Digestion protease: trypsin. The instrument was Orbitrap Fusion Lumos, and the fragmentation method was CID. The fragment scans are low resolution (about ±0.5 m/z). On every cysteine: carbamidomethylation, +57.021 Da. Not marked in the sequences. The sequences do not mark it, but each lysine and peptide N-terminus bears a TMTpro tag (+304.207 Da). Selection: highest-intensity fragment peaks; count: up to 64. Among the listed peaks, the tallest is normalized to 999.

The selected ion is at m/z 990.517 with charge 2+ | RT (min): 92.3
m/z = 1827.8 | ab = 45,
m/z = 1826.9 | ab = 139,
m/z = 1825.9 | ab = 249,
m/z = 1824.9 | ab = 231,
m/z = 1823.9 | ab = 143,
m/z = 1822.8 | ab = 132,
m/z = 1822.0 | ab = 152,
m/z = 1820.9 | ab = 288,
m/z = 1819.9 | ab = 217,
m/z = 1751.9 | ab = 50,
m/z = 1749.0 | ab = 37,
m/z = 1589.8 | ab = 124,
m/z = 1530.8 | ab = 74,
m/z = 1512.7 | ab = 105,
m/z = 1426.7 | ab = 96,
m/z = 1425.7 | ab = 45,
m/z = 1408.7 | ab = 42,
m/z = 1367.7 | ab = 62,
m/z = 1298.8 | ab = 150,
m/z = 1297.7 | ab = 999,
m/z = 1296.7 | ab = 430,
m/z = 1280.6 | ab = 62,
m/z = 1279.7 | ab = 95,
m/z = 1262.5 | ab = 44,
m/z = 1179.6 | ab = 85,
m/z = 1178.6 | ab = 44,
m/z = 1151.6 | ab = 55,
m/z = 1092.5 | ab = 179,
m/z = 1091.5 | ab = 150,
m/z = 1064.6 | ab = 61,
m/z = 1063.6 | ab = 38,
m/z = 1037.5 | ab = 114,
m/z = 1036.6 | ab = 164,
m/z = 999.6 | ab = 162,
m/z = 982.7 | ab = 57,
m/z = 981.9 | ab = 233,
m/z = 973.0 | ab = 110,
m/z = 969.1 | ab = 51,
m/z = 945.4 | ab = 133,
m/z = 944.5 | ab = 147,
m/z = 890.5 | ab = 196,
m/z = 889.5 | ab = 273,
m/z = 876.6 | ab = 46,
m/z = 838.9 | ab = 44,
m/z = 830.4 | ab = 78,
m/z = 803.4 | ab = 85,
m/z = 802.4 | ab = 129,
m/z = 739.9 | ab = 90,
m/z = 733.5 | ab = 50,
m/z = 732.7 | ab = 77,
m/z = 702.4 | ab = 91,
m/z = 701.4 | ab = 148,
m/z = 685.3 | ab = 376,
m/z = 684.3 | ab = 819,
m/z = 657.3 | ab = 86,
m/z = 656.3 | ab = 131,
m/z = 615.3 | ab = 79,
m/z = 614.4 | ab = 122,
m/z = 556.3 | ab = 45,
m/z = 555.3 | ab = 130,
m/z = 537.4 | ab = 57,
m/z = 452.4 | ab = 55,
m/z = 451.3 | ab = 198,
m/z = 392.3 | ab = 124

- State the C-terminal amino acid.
  K = lysine.

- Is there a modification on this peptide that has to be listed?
  No modification to report.

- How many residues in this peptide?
  A total of 11 residues.

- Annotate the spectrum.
  m/z 684.3: b3
m/z 1296.7: y8
m/z 685.3: b3 isotope
m/z 889.5: y5
m/z 451.3: y1
m/z 890.5: y5 isotope
m/z 1036.6: y6
m/z 1091.5: b6
m/z 701.4: y3
m/z 944.5: b5
m/z 656.3: a3
m/z 555.3: b2
m/z 802.4: y4
m/z 392.3: b1
m/z 614.4: y2
m/z 1037.5: y6 isotope
m/z 1279.7: b8 or y8-NH3
m/z 803.4: y4 isotope
m/z 537.4: b2-H2O
m/z 452.4: y1 isotope
m/z 1425.7: y9
m/z 556.3: b2 isotope
m/z 1262.5: b8-NH3
m/z 1178.6: b7
m/z 1408.7: y9-NH3
m/z 1063.6: a6

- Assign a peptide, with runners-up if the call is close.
  SYEPYFSTSYK (0.99)

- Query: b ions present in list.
  b1, b2, b3, b5, b6 and b7.

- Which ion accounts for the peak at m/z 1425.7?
  m/z 1425.7 is assigned as y9, that is, the last 9 residues (EPYFSTSYK), charge 1+.

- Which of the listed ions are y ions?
  y1, y2, y3, y4, y5, y6, y8 and y9.

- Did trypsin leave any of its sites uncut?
  Missed sites: 0.